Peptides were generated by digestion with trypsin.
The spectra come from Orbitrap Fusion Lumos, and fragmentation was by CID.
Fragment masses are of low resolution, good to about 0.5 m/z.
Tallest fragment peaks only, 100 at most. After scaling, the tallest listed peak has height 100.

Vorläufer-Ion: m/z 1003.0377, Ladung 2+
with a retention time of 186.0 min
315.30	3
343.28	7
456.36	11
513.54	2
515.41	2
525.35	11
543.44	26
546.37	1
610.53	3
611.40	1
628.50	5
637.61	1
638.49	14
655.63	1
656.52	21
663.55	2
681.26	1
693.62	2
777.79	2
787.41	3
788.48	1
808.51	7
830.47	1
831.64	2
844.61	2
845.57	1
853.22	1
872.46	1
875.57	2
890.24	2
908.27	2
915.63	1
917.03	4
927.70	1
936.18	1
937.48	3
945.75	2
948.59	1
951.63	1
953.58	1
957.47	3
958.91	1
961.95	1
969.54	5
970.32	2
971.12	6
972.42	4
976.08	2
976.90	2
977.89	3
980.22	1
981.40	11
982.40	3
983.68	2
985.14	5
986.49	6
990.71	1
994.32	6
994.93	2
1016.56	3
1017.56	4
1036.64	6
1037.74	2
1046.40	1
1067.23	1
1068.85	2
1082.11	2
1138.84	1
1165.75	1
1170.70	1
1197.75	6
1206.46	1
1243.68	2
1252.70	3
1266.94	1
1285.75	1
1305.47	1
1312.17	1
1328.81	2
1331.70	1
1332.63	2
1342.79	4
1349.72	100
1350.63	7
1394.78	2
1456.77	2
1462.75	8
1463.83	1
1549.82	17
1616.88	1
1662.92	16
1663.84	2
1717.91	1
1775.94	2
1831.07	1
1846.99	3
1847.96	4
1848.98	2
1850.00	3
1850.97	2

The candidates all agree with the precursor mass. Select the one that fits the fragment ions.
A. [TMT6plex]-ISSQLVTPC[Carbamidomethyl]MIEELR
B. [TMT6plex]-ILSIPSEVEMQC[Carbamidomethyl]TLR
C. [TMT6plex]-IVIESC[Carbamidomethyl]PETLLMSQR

(B)

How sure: 0.99
Assignments: y6 (808.51) | y7 (937.48) | y8 (1036.64) | y10 (1252.70) | y11 (1349.72) | y12 (1462.75) | y13 (1549.82) | y14 (1662.92) | b1 (343.28) | b2 (456.36) | b3 (543.44) | b4 (656.52) | b7 (969.54) | b9 (1197.75) | b10 (1328.81) | b11 (1456.77) | b3-H2O (525.35) | b4-H2O (638.49) | a1 (315.30) | a3 (515.41) | a4 (628.50) | parent-H2O²⁺ (994.32) | y8 13C (1037.74) | y11 13C (1350.63) | y12 13C (1463.83) | y14 13C (1663.84)